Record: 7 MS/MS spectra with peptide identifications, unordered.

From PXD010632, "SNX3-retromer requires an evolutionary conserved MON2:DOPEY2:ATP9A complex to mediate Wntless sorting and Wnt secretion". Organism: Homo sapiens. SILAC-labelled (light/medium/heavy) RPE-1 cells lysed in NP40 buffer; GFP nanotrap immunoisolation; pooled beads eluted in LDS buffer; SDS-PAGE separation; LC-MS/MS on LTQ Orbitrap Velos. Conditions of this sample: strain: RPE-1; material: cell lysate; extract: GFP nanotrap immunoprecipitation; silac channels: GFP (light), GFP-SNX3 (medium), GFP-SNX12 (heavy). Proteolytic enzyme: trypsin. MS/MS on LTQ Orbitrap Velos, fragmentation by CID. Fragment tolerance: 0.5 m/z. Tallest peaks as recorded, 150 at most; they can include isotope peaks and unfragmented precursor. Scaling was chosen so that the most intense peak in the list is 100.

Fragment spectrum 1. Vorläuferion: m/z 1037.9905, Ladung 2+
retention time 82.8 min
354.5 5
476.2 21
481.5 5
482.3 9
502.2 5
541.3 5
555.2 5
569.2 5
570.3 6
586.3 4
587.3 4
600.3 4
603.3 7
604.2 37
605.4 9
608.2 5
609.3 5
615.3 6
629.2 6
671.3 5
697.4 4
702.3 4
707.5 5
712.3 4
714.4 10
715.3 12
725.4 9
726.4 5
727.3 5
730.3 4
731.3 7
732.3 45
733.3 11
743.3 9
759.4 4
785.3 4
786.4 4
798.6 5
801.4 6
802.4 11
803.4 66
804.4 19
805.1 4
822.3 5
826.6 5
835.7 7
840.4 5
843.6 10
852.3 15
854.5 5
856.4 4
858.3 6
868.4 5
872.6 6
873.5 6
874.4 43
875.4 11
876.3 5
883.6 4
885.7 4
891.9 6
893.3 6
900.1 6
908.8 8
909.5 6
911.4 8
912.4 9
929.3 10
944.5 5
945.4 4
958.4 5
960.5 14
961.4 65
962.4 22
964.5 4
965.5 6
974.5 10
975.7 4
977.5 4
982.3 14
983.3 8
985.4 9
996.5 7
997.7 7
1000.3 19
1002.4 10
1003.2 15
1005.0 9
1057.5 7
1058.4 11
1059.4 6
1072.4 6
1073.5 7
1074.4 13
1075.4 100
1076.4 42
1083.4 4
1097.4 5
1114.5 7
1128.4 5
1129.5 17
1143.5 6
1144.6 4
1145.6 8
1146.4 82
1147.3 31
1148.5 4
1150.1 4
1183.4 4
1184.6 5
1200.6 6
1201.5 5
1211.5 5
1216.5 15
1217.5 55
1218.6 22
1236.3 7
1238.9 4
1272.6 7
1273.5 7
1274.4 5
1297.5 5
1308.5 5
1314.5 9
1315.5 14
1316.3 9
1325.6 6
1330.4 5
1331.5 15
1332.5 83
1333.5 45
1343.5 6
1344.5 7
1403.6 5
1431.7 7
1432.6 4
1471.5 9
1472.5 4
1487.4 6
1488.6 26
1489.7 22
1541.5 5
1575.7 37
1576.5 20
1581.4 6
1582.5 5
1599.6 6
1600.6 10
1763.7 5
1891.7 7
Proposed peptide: EELQSGVDAANSAAQQYQR[Label:13C(6)15N(4)]
Match confidence: 0.99
Modified residues: a heavy SILAC label on R19
Intensity explained: 68%
Backbone bonds with an ion: 14 of 18
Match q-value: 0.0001
Protein: Ras GTPase-activating-like protein IQGAP1 (IQGAP1, P46940)
Protein positions: 369-387
Protein's organism: Homo sapiens
Peak annotations: y3 +YQR[Label:13C(6)15N(4)] = 476.2 | y4 +Q = 604.2 | y5 +Q = 732.3 | y6 +A = 803.4 | y7 +A = 874.4 | y8 +S = 961.4 | y9 +N = 1075.4 | y10 +A = 1146.4 | y11 +A = 1217.5 | y12 +D = 1332.5 | y13 +V = 1431.7 | y14 +G = 1488.6 | y15 +S = 1575.7 | y16^2 +Q = 852.3 | b7 = 743.3 | b8 +D = 858.3 | b9 +A = 929.3 | b10 +A = 1000.3 | b11 +N = 1114.5 | b12 +S = 1201.5 | b13 +A = 1272.6 | b14 +A = 1343.5 | b16 +QQ = 1599.6 | y4-H2O = 586.3 | y6-H2O = 785.3 | y7-H2O = 856.4 | y9-H2O = 1057.5 | y9-NH3 = 1058.4 | y10-H2O = 1128.4 | y10-NH3 = 1129.5 | y12-H2O = 1314.5 | b4-H2O = 482.3 | b5-H2O = 569.2 | b5-NH3 = 570.3 | b7-H2O = 725.4 | b8-H2O = 840.4 | b9-H2O = 911.4 | b9-NH3 = 912.4 | b10-H2O = 982.3 | b11-NH3 = 1097.4 | b12-H2O = 1183.4 | b14-H2O = 1325.6 | a7 or y5-NH3 = 715.3 | y12-NH3 or a14 = 1315.5 | y4 13C = 605.4 | y5 13C = 733.3 | y6 13C = 804.4 | y7 13C = 875.4 | y8 13C = 962.4 | y9-NH3 13C = 1059.4 | y9 13C = 1076.4 | y10 13C = 1147.3 | y11 13C = 1218.6 | b13 13C = 1273.5 | y12 13C = 1333.5 | b14 13C = 1344.5 | y13 13C = 1432.6 | y14 13C = 1489.7 | y15 13C = 1576.5

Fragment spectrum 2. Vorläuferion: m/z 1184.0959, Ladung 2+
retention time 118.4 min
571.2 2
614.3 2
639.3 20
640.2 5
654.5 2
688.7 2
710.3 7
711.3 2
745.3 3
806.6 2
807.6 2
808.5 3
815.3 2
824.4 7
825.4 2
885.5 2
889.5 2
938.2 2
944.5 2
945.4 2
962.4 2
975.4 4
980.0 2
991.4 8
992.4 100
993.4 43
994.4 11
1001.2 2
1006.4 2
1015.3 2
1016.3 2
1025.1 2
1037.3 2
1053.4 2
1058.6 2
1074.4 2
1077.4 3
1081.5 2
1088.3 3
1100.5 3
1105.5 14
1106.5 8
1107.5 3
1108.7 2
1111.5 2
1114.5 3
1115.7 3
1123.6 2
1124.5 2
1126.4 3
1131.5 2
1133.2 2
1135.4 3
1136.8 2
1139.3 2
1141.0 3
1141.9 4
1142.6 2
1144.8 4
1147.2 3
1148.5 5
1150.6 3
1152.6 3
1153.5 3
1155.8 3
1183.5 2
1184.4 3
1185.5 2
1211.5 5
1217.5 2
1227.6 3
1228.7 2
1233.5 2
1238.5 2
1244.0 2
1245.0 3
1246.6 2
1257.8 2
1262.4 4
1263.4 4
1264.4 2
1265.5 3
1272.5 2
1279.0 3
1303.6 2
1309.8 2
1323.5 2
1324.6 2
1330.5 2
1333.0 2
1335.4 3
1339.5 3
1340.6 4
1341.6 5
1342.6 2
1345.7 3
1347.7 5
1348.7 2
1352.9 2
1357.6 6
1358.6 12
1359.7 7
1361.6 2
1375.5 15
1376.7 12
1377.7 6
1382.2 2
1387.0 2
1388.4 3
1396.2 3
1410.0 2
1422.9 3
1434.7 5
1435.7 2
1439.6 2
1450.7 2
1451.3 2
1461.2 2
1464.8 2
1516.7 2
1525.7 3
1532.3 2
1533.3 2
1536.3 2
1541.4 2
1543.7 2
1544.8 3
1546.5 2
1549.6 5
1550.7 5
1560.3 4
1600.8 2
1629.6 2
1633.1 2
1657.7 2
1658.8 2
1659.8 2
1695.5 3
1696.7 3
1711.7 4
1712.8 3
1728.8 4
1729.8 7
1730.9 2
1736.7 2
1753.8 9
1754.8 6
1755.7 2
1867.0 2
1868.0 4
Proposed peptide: NVSSILGFDSNQLPANAPIEDR[Label:13C(6)15N(4)]
Match confidence: 0.99
Modified residues: a heavy SILAC label on R22
Intensity explained: 47%
Backbone bonds with an ion: 7 of 21
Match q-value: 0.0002
Protein: [Pyruvate dehydrogenase [acetyl-transferring]]-phosphatase 1, mitochondrial (PDP1, Q9P0J1)
Protein positions: 105-126
Protein's organism: Homo sapiens
Peak annotations: y5 = 639.3 | y6 +A = 710.3 | y7 +N = 824.4 | y9 +PA = 992.4 | y10 +L = 1105.5 | y13 +SNQ = 1434.7 | y16 +GFD = 1753.8 | b6 = 614.3 | b13 = 1375.5 | b16 +PAN = 1657.7 | b17 +A = 1728.8 | y9-NH3 = 975.4 | b13-H2O = 1357.6 | b13-NH3 = 1358.6 | b15-H2O = 1525.7 | y5 13C = 640.2 | y6 13C = 711.3 | y7 13C = 825.4 | y9 13C = 993.4 | y10 13C = 1106.5 | b13-NH3 13C = 1359.7 | b13 13C = 1376.7 | y13 13C = 1435.7 | b16 13C = 1658.8 | y16 13C = 1754.8

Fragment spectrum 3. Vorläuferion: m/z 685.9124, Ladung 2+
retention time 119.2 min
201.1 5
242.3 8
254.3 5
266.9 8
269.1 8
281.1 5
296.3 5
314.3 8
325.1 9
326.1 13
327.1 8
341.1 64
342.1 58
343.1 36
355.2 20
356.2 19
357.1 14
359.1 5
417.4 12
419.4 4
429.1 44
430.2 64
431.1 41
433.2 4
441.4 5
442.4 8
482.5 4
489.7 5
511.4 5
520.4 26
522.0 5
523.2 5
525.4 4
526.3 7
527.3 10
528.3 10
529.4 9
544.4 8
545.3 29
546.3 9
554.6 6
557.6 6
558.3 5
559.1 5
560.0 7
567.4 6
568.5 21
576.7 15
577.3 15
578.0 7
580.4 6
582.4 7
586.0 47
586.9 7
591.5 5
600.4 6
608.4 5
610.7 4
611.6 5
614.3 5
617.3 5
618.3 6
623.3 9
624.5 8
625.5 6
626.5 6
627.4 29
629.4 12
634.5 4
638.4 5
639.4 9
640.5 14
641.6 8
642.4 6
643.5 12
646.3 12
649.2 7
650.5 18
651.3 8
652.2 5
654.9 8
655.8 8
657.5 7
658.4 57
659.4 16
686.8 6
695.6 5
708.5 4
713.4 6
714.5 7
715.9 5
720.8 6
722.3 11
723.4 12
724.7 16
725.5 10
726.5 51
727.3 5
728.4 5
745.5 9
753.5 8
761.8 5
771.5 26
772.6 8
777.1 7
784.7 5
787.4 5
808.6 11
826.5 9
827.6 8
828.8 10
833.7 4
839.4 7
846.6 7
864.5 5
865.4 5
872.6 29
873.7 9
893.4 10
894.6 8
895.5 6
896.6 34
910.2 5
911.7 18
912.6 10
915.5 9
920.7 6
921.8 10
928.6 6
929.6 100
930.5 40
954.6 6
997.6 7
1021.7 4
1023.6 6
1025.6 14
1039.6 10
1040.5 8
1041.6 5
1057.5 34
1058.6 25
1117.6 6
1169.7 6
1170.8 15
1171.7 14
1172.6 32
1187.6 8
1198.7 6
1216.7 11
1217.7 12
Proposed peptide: SLLQGTILQYVK[Label:13C(6)15N(2)]
Match confidence: 0.99
Modified residues: a heavy SILAC label on K12
Intensity explained: 31%
Backbone bonds with an ion: 10 of 11
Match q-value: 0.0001
Peak annotations: y2 +VK[Label:13C(6)15N(2)] = 254.3 | y3 +Y = 417.4 | y4 +Q = 545.3 | y5 +L = 658.4 | y6 +I = 771.5 | y7 +T = 872.6 | y8 +G = 929.6 | y9 +Q = 1057.5 | y10 +L = 1170.8 | y10^2 = 586.0 | b2 +SL = 201.1 | b3 +L = 314.3 | b4 +Q = 442.4 | b6 +GT = 600.4 | b7 +I = 713.4 | b8 +L = 826.5 | b9 +Q = 954.6 | b10 +Y = 1117.6 | b11 +V = 1216.7 | y4-H2O = 527.3 | y5-H2O = 640.5 | y9-H2O = 1039.6 | b6-H2O = 582.4 | b8-H2O = 808.6 | b11-H2O = 1198.7 | y4 13C = 546.3 | y5-H2O 13C = 641.6 | y5 13C = 659.4 | y6 13C = 772.6 | y7 13C = 873.7 | y8 13C = 930.5 | y9 13C = 1058.6

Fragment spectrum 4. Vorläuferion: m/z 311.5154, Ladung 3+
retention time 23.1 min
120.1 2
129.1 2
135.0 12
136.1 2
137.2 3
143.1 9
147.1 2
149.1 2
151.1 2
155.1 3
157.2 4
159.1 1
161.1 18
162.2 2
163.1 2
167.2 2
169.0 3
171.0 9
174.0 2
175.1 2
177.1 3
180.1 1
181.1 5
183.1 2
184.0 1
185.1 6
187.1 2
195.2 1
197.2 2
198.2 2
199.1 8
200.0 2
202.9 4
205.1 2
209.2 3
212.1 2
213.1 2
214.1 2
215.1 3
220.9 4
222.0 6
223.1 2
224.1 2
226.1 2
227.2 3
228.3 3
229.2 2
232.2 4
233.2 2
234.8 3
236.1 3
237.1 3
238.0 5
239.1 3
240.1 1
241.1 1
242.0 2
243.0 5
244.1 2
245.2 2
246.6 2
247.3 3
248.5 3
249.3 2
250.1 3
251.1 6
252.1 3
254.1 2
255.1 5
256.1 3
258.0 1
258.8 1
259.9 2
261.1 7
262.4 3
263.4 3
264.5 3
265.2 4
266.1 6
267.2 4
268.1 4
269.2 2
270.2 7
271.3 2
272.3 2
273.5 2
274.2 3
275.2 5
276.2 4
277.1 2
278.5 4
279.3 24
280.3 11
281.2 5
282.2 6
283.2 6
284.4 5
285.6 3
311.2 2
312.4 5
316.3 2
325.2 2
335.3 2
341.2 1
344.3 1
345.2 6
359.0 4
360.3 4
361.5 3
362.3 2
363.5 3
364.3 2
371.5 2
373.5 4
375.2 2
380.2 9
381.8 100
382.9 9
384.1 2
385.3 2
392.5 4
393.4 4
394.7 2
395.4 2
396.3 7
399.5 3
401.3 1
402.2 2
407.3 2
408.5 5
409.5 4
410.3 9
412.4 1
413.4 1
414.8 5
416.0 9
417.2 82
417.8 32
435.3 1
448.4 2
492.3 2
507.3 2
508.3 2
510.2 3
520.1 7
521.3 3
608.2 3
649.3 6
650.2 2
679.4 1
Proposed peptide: VAIEHLDK[Label:13C(6)15N(2)]
Match confidence: 0.99
Modified residues: a heavy SILAC label on K8
Intensity explained: 29%
Backbone bonds with an ion: 4 of 7
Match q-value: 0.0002
Protein: T-complex protein 1 subunit epsilon (CCT5, P48643)
Protein positions: 143-150
Protein's organism: Homo sapiens
Peak annotations: y1 +K[Label:13C(6)15N(2)] = 155.1 | y5 = 649.3 | y6^2 +I = 381.8 | y7^2 +A = 417.2 | b2 +VA = 171.0 | a2 = 143.1 | y5 13C = 650.2

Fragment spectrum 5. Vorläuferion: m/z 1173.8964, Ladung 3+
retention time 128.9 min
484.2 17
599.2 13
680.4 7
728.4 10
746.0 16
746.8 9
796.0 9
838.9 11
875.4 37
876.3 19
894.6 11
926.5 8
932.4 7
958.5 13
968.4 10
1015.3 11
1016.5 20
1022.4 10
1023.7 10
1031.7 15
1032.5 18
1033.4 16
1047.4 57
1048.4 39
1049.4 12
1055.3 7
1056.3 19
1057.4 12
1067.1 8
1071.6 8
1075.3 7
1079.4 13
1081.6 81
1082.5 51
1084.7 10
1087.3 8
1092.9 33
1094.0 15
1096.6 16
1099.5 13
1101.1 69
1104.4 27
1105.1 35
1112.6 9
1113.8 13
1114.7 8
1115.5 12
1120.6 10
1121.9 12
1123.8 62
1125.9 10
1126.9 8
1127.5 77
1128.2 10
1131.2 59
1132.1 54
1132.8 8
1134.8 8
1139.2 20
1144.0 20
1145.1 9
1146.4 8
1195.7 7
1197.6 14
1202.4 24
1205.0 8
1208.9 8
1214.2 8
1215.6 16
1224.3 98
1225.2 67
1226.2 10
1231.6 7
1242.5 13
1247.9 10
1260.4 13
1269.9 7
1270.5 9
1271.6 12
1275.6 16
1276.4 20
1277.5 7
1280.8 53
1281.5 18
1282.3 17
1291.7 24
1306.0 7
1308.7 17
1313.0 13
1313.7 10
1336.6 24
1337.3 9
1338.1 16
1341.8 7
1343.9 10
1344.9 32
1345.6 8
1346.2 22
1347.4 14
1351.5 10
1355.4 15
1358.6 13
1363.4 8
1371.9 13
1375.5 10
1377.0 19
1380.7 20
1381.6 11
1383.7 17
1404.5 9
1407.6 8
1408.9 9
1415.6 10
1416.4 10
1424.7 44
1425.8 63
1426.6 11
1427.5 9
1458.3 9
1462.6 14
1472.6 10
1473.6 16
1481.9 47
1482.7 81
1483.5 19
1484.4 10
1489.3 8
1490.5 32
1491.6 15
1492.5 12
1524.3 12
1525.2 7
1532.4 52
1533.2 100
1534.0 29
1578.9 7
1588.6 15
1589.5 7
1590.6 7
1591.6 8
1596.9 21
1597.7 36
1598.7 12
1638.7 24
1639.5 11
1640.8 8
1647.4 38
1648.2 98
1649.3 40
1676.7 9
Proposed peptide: LITETNC[Carbamidomethyl]QLWVVEEQSVSQIDGDFEDYK[Label:13C(6)15N(2)]R[Label:13C(6)15N(4)]
Match confidence: 0.99
Modified residues: carbamidomethylation on C7, a heavy SILAC label on K28 and a heavy SILAC label on R29
Intensity explained: 27%
Backbone bonds with an ion: 18 of 28
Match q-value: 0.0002
Protein: ATP-binding cassette sub-family F member 1 (ABCF1, Q8NE71)
Protein positions: 801-829
Protein's organism: Homo sapiens
Peak annotations: y3 +YK[Label:13C(6)15N(2)]R[Label:13C(6)15N(4)] = 484.2 | y4 +D = 599.2 | y5 +E = 728.4 | y6 +F = 875.4 | y8 +GD = 1047.4 | y10 +ID = 1275.6 | y12 +SQ = 1490.5 | y14 +SV = 1676.7 | y14^2 = 838.9 | y18^2 = 1081.6 | y19^2 +V = 1131.2 | y20^2 +W = 1224.3 | y21^2 +L = 1280.8 | y22^2 +Q = 1344.9 | y23^2 +C[Carbamidomethyl] = 1424.7 | y24^2 +N = 1481.9 | y25^2 +T = 1532.4 | y26^2 +E = 1596.9 | y27^2 +T = 1647.4 | b11 = 1358.6 | b11-NH3 = 1341.8 | a8 = 932.4 | a10 = 1231.6 | y6 13C = 876.3 | y8 13C = 1048.4 | y12 13C = 1491.6

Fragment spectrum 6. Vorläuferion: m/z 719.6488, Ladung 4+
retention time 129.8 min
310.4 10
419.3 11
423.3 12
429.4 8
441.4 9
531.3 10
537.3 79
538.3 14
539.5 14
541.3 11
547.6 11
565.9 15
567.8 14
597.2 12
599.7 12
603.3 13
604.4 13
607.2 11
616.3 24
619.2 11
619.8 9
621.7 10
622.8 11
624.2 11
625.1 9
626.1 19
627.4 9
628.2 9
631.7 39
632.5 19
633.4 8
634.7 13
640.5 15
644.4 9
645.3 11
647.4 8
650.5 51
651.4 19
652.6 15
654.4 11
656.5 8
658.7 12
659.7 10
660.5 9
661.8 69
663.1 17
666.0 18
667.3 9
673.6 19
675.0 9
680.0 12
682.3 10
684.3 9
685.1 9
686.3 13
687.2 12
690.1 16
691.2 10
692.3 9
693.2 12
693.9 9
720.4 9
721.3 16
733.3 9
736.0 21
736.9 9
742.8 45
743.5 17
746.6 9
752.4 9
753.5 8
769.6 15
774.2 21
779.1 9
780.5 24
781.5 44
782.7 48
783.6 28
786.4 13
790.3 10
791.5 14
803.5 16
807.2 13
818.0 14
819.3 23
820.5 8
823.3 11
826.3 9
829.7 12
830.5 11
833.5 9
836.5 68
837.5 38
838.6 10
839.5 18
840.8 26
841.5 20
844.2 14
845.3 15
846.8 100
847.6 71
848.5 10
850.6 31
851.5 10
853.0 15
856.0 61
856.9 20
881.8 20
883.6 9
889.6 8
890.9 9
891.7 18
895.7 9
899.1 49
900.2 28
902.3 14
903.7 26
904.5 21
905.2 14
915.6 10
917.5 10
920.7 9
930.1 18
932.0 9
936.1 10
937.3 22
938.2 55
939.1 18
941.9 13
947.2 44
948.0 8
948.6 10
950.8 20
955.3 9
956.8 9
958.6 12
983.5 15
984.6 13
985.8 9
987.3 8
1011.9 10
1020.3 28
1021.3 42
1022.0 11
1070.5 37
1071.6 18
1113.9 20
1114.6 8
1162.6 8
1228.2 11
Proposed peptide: VTK[Label:2H(4)]LDR[Label:13C(6)]DPASGTALQEISFWLNLER[Label:13C(6)]
Match confidence: 0.99
Modified residues: a SILAC label on K3, a heavy SILAC label on R6 and a heavy SILAC label on R25
Intensity explained: 29%
Backbone bonds with an ion: 9 of 24
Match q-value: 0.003
Protein: Cytoplasmic dynein 1 heavy chain 1 (DYNC1H1, Q14204)
Protein positions: 259-283
Protein's organism: Homo sapiens
Peak annotations: y3 +LER[Label:13C(6)] = 423.3 | y4 +N = 537.3 | y5 +L = 650.5 | y6 +W = 836.5 | y7 +F = 983.5 | y8 +S = 1070.5 | b13^2 = 661.8 | b15^2 +LQ = 782.7 | b16^2 +E = 846.8 | b17^2 +I = 903.7 | b18^2 +S = 947.2 | b18^3 = 631.7 | b20^2 +FW = 1113.9 | b20^3 = 742.8 | b18-H2O^2 = 938.2 | y4 13C = 538.3 | y5 13C = 651.4 | y6 13C = 837.5 | y8 13C = 1071.6

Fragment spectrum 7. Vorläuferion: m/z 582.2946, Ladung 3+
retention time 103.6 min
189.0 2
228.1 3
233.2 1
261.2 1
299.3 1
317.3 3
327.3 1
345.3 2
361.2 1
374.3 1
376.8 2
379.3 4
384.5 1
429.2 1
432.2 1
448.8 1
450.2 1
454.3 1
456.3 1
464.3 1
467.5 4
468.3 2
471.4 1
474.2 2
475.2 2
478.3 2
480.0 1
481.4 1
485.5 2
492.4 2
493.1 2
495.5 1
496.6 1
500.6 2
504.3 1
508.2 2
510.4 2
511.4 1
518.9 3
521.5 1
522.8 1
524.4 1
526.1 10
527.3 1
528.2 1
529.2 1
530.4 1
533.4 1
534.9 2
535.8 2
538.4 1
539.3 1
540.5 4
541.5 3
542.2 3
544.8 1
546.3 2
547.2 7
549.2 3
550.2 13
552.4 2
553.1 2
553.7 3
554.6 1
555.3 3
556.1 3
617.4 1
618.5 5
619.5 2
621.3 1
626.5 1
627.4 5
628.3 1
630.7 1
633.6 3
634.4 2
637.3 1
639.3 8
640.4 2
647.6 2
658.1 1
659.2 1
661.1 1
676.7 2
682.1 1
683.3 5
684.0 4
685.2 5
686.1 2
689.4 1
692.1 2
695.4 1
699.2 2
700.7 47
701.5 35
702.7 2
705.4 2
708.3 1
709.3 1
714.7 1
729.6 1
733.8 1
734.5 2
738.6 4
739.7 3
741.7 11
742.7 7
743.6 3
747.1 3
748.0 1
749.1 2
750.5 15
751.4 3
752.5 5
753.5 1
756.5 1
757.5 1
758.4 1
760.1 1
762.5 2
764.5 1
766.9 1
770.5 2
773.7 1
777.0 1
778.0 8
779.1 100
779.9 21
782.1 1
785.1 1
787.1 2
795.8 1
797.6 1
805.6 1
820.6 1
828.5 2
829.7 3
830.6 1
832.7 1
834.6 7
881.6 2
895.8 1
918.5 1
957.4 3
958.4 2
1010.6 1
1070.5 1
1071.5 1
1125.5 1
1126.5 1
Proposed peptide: STGVFQDEELLFSHK[Label:13C(6)15N(2)]
Match confidence: 0.99
Modified residues: a heavy SILAC label on K15
Intensity explained: 41%
Backbone bonds with an ion: 9 of 14
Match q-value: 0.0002
Peak annotations: y3 +SHK[Label:13C(6)15N(2)] = 379.3 | y4 +F = 526.1 | y5 +L = 639.3 | y6 +L = 752.5 | y10^2 = 627.4 | y11^2 +F = 700.7 | y12^2 +V = 750.5 | y13^2 +G = 779.1 | y14^2 +T = 829.7 | b12^2 = 684.0 | b3-H2O = 228.1 | y12-H2O^2 or y12-NH3^2 = 741.7 | y5 13C = 640.4 | y6 13C = 753.5